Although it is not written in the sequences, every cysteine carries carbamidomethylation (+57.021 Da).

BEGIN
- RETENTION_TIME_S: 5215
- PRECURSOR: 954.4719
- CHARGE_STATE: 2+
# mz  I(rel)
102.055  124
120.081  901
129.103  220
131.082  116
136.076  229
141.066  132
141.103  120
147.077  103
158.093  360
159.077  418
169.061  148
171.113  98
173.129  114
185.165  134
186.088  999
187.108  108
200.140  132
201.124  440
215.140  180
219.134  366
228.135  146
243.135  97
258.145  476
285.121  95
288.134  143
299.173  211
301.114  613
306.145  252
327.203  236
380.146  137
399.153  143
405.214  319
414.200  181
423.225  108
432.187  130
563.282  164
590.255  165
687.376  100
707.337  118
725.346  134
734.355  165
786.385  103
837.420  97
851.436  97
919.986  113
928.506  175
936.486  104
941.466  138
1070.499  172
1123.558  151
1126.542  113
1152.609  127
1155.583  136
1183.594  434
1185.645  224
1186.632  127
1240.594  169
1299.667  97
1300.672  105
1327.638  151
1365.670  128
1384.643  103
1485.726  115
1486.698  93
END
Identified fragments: 102.055 -> imm(E), 120.081 -> imm(F), 131.082 -> internal-GT-CO, 141.066 -> internal-GT-H2O, 158.093 -> a2, 159.077 -> internal-GT, 169.061 -> b2-NH3, 171.113 -> internal-LG, 186.088 -> b2, 201.124 -> y2-H2O, 215.140 -> internal-LE-CO, 219.134 -> y2, 243.135 -> internal-LE, 258.145 -> y3-H2O, 288.134 -> internal-GTF-H2O, 301.114 -> b3, 306.145 -> internal-GTF, 405.214 -> y4-H2O, 414.200 -> b4, 423.225 -> y4, 563.282 -> y6-H2O, 707.337 -> y8-H2O, 725.346 -> y8, 734.355 -> b14-H2O^2, 941.466 -> b8, 1070.499 -> b9, 1123.558 -> y11, 1183.594 -> b10, 1240.594 -> b11, 1327.638 -> b12, 1384.643 -> b13, 1485.726 -> b14
Interpretation: NADLEELRELGSGTFGTV (confidence 99%)
Chemical formula: C81H130N22O31; Precursor error: +1.1 ppm; Bond coverage: 12 of 17; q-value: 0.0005; Source protein: RAF-like serine/threonine-protein kinase PRAF (PRAF, A0A2R6XIK6); Protein positions: 1386-1403; Species: Marchantia polymorpha; Precursor neutral mass: 1906.929 Da; Specificity: one end was not made by the enzyme

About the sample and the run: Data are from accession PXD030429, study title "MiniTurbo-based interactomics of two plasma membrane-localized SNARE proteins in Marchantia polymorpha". Sample from Marchantia polymorpha. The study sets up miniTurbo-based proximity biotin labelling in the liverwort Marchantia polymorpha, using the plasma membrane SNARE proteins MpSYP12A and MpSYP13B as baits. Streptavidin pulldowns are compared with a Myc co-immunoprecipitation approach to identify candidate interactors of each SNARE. Cleavage enzyme: trypsin. Spectra were acquired by HCD fragmentation; the instrument was Q Exactive.